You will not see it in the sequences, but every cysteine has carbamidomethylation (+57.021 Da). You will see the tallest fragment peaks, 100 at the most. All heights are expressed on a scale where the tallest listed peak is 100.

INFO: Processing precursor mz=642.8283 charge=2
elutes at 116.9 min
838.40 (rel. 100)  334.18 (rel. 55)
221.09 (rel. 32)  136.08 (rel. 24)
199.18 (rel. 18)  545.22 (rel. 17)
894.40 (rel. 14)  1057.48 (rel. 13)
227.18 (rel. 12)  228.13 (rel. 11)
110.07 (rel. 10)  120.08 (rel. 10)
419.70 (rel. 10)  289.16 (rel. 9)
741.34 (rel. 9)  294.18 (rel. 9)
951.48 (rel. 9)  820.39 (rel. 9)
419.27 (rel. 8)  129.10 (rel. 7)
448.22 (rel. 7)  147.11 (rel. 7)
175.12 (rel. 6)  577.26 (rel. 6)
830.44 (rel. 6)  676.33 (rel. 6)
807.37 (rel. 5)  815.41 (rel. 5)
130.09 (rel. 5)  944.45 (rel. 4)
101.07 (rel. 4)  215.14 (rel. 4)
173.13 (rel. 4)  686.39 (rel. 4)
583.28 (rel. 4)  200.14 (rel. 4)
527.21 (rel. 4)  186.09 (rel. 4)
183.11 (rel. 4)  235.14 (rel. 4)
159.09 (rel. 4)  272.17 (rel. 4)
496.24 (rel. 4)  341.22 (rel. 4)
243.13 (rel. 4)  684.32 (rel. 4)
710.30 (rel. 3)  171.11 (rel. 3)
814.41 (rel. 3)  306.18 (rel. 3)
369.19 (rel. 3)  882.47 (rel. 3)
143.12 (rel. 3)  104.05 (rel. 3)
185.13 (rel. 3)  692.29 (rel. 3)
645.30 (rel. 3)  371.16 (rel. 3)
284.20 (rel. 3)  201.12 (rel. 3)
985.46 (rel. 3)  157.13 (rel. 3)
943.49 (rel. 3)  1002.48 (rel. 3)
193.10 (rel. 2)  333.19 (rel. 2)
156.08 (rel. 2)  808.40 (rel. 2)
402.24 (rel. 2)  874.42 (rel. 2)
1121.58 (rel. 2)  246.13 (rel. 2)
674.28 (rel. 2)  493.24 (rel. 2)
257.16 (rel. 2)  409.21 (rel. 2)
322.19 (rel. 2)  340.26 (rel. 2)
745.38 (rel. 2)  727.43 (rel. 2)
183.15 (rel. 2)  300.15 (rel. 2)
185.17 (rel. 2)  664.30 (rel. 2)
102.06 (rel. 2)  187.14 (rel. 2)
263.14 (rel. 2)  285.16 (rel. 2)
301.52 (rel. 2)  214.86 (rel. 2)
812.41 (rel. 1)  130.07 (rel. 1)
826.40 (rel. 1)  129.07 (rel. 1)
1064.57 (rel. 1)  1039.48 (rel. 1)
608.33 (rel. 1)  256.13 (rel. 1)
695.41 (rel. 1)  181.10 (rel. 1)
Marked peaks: imm(F) at 120.08, y(1)-H2O at 129.10, y(1)-NH3 at 130.09, imm(Y) at 136.08, internal GL-CO at 143.12, y(1) at 147.11, internal GL at 171.11, a(2) at 193.10, internal LL-CO at 199.18, b(2) at 221.09, internal LL at 227.18, internal PGT at 256.13, internal GLL at 284.20, y(2) at 294.18, a(3) at 306.18, b(3) at 334.18, y(3) at 409.21, y(8)++ at 419.70, y(4) at 496.24, internal PGTSSD at 545.22, y(5) at 583.28, y(6) at 684.32, y(7) at 741.34, y(8)-H2O at 820.39, y(8) at 838.40, y(9) at 951.48, y(10) at 1064.57, y(11) at 1121.58
Top candidate: YGLLPGTSSDFK
Confidence: very high
Not ruled out: none found
Formula: C59H89N13O19 | Theoretical neutral mass: 1283.6398 Da | Matched intensity: 59% | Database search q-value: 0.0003 | Source protein: Zinc finger and BTB domain containing 10 (ZBTB10, A0A8V0XP80) | Species: Gallus gallus | Neutral mass: 1283.642 Da

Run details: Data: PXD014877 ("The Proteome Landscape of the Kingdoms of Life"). Sample details: organism: Gallus gallus; fraction: high-pH fraction 7. The enzyme used for digestion was trypsin. The instrument was Q Exactive, and the fragmentation method was HCD.